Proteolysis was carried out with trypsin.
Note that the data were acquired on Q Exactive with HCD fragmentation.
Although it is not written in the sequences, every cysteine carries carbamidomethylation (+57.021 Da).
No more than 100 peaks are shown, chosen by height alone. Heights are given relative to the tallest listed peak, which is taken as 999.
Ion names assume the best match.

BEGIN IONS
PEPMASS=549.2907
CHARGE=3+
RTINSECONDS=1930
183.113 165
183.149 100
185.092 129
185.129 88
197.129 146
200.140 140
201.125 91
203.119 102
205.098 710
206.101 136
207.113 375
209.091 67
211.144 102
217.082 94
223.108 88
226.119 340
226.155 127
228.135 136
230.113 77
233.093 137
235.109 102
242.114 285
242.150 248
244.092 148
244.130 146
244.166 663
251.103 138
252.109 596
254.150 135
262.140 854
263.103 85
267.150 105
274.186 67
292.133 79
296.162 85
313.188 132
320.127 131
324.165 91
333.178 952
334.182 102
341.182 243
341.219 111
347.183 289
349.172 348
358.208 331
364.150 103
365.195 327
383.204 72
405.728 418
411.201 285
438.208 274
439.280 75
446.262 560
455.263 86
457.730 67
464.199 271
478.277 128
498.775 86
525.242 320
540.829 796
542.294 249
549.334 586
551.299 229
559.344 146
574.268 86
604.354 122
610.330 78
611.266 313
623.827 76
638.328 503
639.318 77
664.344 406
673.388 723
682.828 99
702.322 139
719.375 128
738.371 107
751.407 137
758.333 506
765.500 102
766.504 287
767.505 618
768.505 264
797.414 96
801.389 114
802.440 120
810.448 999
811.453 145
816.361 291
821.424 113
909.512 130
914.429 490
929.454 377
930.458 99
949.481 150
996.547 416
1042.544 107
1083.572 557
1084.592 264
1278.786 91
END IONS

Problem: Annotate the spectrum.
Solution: y2 262.140 | y3 333.178 | y4 446.262 | y5 559.344 | y6 673.388 | y7 810.448 | y7^2+ 405.728 | y8 909.512 | y8^2+ 455.263 | y9 996.547 | y9^2+ 498.775 | y10 1083.572 | y10^2+ 542.294 | y11^2+ 623.827 | y2-H2O 244.130 | b3-H2O 254.150 | a3 244.166 | int. ALG 242.150 | int. ALGA 313.188 | int. SVH 324.165 | int. NII 341.219 | int. HNI 365.195 | int. SSVH 411.201 | int. SVHN 438.208 | int. HNII 478.277 | y3 isotope 334.182 | y7 isotope 811.453

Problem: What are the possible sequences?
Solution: {"SALGAYSSVHNIIADK": 0.99}

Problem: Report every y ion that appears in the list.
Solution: y2, y3, y4, y5, y6, y7, y8, y9, y10 and y11.

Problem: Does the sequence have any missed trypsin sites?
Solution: None.

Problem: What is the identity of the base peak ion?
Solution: Ion: y7. m/z: 810.448. Corresponds to the last 7 residues (HNIIADK), charge 1+.